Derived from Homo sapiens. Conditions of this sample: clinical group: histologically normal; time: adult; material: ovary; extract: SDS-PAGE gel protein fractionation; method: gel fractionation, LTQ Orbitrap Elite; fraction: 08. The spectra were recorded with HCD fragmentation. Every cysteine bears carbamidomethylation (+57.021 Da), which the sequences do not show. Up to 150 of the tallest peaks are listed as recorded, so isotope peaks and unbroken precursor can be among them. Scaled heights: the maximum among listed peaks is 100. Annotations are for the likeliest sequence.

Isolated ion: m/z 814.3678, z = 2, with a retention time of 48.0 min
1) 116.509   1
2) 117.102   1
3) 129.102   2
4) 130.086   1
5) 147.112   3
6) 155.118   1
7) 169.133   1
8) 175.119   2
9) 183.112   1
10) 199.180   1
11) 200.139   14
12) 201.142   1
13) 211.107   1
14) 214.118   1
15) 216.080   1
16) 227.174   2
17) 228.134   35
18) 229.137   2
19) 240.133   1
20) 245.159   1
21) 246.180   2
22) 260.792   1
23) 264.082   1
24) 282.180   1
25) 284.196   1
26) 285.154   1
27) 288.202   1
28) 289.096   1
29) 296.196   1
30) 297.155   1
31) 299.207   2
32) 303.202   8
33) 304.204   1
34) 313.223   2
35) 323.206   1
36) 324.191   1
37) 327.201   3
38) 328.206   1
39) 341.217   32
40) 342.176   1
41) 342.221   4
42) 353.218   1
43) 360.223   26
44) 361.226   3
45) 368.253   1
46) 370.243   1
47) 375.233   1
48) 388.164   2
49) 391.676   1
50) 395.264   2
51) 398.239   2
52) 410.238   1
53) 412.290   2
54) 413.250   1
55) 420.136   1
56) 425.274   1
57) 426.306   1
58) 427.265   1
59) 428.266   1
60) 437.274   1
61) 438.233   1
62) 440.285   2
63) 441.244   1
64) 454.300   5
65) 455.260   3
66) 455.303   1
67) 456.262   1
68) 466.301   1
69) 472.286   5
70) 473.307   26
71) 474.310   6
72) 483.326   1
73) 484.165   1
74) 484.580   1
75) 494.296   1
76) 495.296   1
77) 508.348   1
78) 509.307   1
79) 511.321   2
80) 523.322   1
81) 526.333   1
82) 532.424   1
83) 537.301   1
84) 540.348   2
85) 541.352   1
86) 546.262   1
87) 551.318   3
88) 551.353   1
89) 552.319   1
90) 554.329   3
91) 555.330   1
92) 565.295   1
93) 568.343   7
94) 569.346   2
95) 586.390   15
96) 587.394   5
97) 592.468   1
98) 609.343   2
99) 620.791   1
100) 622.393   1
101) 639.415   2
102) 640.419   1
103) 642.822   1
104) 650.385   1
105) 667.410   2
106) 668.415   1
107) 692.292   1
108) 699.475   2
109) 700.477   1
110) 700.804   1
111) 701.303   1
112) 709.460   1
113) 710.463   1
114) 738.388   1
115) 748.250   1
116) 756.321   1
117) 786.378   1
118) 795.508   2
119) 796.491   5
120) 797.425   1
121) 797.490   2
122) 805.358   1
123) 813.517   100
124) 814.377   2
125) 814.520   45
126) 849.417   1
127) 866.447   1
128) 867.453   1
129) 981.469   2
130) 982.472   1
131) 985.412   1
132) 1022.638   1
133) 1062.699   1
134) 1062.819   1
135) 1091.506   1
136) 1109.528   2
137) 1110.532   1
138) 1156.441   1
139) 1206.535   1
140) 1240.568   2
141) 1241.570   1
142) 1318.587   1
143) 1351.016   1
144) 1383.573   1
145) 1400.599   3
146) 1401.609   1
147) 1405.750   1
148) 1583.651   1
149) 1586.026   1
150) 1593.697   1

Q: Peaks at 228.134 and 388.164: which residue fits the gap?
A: Taking the difference yields 160.030, in agreement with cysteine (C) with carbamidomethylation, residue mass 160.031.

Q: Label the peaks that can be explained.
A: 175.119 = y1; 288.202 = y2; 375.233 = y3; 472.286 = y4; 609.343 = y5; 738.388 = y6; 866.447 = y7; 981.469 = y8; 1109.528 = y9; 1240.568 = y10; 620.791 = y10²⁺; 1400.599 = y11; 700.804 = y11²⁺; 228.134 = b2; 388.164 = b3; 1156.441 = b9; 455.260 = y4-NH3; 849.417 = y7-NH3; 546.262 = y9-H2O²⁺; 1383.573 = y11-NH3; 692.292 = y11-NH3²⁺; 756.321 = y12-NH3²⁺; 211.107 = b2-NH3; 200.139 = a2; 805.358 = prec-H2O²⁺; 420.136 = QCM internal; 201.142 = a2 iso1; 229.137 = b2 iso1; 456.262 = y4-NH3 iso1; 701.303 = y11²⁺ iso1; 867.453 = y7 iso1; 982.472 = y8 iso1; 1110.532 = y9 iso1; 1241.570 = y10 iso1; 1401.609 = y11 iso1

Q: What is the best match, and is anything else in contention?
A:
  VQCMQDQEHPSIR - confident